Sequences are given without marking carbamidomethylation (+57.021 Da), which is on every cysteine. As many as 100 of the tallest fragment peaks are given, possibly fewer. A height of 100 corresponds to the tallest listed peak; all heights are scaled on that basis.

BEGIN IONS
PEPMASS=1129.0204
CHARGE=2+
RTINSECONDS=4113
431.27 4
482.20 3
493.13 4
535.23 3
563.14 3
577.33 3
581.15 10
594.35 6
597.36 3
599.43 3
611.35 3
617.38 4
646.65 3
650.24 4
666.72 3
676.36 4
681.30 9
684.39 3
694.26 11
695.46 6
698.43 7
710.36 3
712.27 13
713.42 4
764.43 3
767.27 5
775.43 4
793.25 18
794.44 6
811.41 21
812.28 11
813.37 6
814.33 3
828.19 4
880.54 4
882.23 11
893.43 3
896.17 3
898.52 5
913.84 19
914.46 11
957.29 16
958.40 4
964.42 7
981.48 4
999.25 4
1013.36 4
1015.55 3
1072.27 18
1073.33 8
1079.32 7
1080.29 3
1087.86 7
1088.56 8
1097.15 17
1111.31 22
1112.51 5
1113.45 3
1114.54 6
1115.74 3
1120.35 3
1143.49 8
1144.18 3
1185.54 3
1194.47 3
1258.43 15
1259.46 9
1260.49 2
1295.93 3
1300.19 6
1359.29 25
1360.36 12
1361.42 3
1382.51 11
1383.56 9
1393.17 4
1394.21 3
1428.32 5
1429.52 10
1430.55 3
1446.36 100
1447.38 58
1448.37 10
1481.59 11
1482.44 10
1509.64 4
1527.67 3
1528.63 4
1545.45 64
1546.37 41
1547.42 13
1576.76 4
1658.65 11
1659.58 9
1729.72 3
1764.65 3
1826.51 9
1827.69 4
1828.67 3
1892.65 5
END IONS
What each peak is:
493.13: y4
594.35: y5
681.30: y6
828.19: y7
957.29: y8
1072.27: y9
1143.49: y10
1258.43: y11
1359.29: y12
1446.36: y13
1545.45: y14
1658.65: y15
1729.72: y16
1826.51: y17
913.84: y17++
964.42: y18++
431.27: b4
712.27: b7
811.41: b8
898.52: b9
1114.54: b11
1185.54: b12
1429.52: b14
1576.76: b15
1764.65: b17
1892.65: b18
581.15: b6-H2O
694.26: b7-H2O
793.25: b8-H2O
981.48: b10-H2O
684.39: a7
695.46: b7-H2O isotope
713.42: b7 isotope
794.44: b8-H2O isotope
812.28: b8 isotope
958.40: y8 isotope
1073.33: y9 isotope
1259.46: y11 isotope
1360.36: y12 isotope
1430.55: b14 isotope
1447.38: y13 isotope
1546.37: y14 isotope
1659.58: y15 isotope
1827.69: y17 isotope
Proposed peptide: LTDTPAIVSTDADEM[+15.9949]STQM[+15.9949]AK
Reliability: very strong, 99%
PTMs: oxidation on M15 and oxidation on M19 | Calculated monoisotopic mass: 2256.0137 Da | Mass error: +5.5 ppm | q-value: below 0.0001 | Protein match: Chaperone protein HtpG (htpG, P0A6Z5)

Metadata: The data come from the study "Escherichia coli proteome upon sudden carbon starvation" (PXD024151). The sample originates from Escherichia coli. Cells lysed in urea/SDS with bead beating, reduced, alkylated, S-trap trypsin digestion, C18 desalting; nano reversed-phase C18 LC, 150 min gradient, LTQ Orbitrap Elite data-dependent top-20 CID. Sample conditions: material: cells. Peptides were generated by digestion with trypsin. Run on LTQ Orbitrap Elite, fragmented with CID. MS2 resolution: low (0.5 m/z tolerance).